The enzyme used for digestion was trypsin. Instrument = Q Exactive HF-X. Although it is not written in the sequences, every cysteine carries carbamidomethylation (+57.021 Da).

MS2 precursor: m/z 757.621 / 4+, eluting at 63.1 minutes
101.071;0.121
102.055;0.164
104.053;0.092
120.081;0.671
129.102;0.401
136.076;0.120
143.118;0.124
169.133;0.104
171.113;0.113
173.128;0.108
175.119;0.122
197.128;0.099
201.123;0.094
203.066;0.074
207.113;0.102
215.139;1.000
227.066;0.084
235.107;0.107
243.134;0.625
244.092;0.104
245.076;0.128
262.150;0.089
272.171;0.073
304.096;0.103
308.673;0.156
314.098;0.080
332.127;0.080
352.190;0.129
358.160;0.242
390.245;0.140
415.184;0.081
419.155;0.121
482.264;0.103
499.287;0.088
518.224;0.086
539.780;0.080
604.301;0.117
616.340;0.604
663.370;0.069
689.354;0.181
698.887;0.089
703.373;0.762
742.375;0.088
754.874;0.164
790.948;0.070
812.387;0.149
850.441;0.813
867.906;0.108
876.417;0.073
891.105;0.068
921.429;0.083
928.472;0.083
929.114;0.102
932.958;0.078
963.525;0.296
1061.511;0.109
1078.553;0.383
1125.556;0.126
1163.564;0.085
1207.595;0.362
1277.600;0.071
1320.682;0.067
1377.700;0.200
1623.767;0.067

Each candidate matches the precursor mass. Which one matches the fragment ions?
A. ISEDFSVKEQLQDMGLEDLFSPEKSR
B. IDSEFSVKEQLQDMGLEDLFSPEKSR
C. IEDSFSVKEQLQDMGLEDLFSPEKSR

IEDSFSVKEQLQDMGLEDLFSPEKSR, listed as C.

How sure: 0.99
Identified fragments:
- 175.119: y1
- 262.150: y2
- 390.245: y3
- 616.340: y5
- 308.673: y5²⁺
- 703.373: y6
- 352.190: y6²⁺
- 850.441: y7
- 963.525: y8
- 482.264: y8²⁺
- 1078.553: y9
- 539.780: y9²⁺
- 1207.595: y10
- 604.301: y10²⁺
- 1320.682: y11
- 1377.700: y12
- 689.354: y12²⁺
- 754.874: y13²⁺
- 1623.767: y14
- 812.387: y14²⁺
- 876.417: y15²⁺
- 932.958: y16²⁺
- 1061.511: y18²⁺
- 1125.556: y19²⁺
- 929.114: y24³⁺
- 243.134: b2
- 358.160: b3
- 1163.564: b10
- 867.906: y15-NH3²⁺
- 215.139: a2
- 143.118: internal GL-CO
- 171.113: internal GL
- 203.066: internal DS
- 207.113: internal SF-CO
- 227.066: internal ED-H2O
- 235.107: internal SF
- 244.092: internal QD
- 245.076: internal ED
- 304.096: internal DMG
- 415.184: internal GLED
- 499.287: internal KEQL
- 101.071: imm(Q)
- 102.055: imm(E)
- 104.053: imm(M)
- 120.081: imm(F)